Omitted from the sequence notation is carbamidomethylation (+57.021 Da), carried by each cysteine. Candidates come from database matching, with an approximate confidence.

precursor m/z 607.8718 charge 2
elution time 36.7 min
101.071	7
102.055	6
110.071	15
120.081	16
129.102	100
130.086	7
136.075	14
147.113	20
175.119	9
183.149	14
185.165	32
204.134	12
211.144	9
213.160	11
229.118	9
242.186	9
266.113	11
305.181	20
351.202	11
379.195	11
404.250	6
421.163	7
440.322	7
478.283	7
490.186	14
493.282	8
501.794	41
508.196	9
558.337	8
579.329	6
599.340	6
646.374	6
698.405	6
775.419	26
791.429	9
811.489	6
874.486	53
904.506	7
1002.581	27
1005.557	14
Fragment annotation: 102.055 -> immonium E; 129.102 -> y1-H2O; 130.086 -> y1-NH3; 147.113 -> y1; 185.165 -> a2; 204.134 -> y2; 213.160 -> b2; 229.118 -> internal VE; 242.186 -> internal LK; 305.181 -> y3; 404.250 -> y4; 440.322 -> b4; 493.282 -> y9-NH3++; 501.794 -> y9++; 558.337 -> y10++; 646.374 -> y6; 698.405 -> b6; 775.419 -> y7; 811.489 -> b7; 874.486 -> y8; 1002.581 -> y9
Top candidate: VLKVEELVTGK - near certain, 99%
Modifications: none; Molecular formula: C55H99N13O17; Monoisotopic mass: 1213.7282 Da; Bond coverage: 10 of 10; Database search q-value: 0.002; Protein match: Ankyrin repeat domain-containing protein 1 (ANKRD1, Q15327); Cleavage: one end was not made by the enzyme; Residues whose order the peaks leave open: none

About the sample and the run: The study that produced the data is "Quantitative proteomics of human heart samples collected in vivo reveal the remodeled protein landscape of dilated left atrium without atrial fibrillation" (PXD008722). Sample: Homo sapiens. Experimental condition: material: right atrium biopsy; clinical group: mitral valve regurgitation; fraction: 1. Digestion: trypsin. The fragmentation method was HCD, and the measurements were made on Q Exactive.